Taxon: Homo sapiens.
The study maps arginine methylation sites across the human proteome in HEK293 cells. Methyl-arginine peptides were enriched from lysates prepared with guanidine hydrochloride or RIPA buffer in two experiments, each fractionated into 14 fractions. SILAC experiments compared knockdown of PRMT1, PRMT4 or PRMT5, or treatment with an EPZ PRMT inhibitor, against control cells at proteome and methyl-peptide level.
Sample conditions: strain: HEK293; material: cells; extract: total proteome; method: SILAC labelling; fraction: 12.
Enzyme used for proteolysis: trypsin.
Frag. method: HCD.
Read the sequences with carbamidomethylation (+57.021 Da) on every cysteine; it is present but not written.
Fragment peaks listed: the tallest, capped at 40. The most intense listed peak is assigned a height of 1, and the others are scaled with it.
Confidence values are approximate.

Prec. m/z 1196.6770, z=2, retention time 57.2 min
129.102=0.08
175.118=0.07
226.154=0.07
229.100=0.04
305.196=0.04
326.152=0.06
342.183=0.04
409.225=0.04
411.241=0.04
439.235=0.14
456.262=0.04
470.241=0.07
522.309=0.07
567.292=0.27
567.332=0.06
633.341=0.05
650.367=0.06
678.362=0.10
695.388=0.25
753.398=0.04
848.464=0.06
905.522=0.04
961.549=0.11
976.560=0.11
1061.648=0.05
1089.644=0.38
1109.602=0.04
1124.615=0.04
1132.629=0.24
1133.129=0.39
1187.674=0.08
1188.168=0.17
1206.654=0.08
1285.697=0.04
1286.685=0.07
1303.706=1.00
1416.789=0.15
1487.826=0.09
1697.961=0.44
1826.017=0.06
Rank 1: KPPMLQPLALPPGLSVHQALER [secure]
Elemental formula: C109H182N30O28S
Calculated mass: 2391.3461 Da
Matched intensity: 91%
Bond coverage: 11 of 21
Protein: Phosphoribosylformylglycinamidine synthase (PFAS, O15067)
Protein positions: 646-667
Protein's organism: Homo sapiens
Residues whose order the peaks leave open: P3-L5, P7-L8, G13-V16, H17-E21
What each peak is:
129.102=0.08 (?)
175.118=0.07 (y1)
226.154=0.07 (b2)
229.100=0.04 (int PM)
305.196=0.04 (b3-H2O)
326.152=0.06 (int PPM)
342.183=0.04 (int PML)
409.225=0.04 (?)
411.241=0.04 (?)
439.235=0.14 (int PPML)
456.262=0.04 (?)
470.241=0.07 (int PMLQ)
522.309=0.07 (?)
567.292=0.27 (int PPMLQ)
567.332=0.06 (b5)
633.341=0.05 (?)
650.367=0.06 (?)
678.362=0.10 (b6-NH3)
695.388=0.25 (b6)
753.398=0.04 (y6)
848.464=0.06 (?)
905.522=0.04 (b8)
961.549=0.11 (y18-NH3 2+)
976.560=0.11 (b9)
1061.648=0.05 (a10)
1089.644=0.38 (b10)
1109.602=0.04 (y10)
1124.615=0.04 (?)
1132.629=0.24 (y21 2+)
1133.129=0.39 (y21 2+ M+1)
1187.674=0.08 (parent-H2O 2+)
1188.168=0.17 (parent-NH3 2+)
1206.654=0.08 (y11)
1285.697=0.04 (y12-H2O)
1286.685=0.07 (y12-NH3)
1303.706=1.00 (y12)
1416.789=0.15 (y13)
1487.826=0.09 (y14)
1697.961=0.44 (y16)
1826.017=0.06 (y17)